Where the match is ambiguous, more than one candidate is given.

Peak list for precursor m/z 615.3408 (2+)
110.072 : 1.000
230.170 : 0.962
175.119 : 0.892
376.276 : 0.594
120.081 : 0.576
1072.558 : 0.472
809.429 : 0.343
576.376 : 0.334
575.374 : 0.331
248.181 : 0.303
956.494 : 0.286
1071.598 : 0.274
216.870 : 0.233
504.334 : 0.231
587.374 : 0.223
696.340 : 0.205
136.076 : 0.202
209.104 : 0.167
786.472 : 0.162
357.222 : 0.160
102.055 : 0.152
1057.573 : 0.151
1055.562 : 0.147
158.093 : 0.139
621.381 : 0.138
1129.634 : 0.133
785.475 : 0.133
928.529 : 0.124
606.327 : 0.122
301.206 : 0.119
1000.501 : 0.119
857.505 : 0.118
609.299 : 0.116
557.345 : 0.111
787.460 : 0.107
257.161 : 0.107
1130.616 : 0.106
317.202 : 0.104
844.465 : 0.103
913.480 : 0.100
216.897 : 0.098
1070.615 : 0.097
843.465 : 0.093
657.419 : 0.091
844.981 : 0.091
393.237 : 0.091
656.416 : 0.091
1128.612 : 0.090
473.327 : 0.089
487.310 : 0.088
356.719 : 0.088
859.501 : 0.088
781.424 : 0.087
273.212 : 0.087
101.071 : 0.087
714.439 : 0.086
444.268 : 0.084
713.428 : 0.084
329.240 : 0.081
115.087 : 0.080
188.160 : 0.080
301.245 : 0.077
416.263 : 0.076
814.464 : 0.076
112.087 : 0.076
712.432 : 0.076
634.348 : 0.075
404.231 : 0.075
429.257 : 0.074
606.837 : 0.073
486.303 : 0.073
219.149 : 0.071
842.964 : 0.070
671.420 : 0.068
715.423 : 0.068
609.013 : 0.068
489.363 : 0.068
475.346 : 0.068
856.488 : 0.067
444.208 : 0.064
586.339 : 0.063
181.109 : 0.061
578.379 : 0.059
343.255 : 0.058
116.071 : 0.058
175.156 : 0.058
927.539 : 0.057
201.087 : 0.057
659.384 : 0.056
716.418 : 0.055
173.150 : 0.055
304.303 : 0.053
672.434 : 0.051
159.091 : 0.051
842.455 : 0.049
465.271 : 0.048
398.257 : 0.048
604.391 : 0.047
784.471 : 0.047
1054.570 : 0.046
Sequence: [TMT6plex]-SYESLFVR 0.99
Modifications: a TMT 6/10/11-plex tag on the N-terminus
Elemental formula: C54[13C]4H89N12[15N]O16
Calculated monoisotopic mass: 1228.6655 Da
Precursor error: +1.3 ppm
Matched intensity: 30%
Bonds covered: 5 of 7
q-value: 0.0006
Species: Rattus norvegicus
Precursor neutral mass: 1228.667 Da
Order not shown by the fragments: Y2-S4
Explained peaks:
102.055 → immonium E
112.087 → immonium R-NH3
120.081 → immonium F
136.076 → immonium Y
158.093 → y1-NH3
175.119 → y1
230.170 → whole tag
257.161 → y2-NH3
317.202 → b1
404.231 → y3-NH3
696.340 → b4
809.429 → b5
913.480 → y7
956.494 → b6
1055.562 → b7

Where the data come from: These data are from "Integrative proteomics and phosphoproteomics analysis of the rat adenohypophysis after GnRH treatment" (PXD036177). Sample from Rattus norvegicus. Sample details: material: adenohypophysis; multiplexed conditions: negative control and GnRH (gonadorelin) treated. Digested with trypsin. MS/MS on Q Exactive HF, fragmentation by HCD.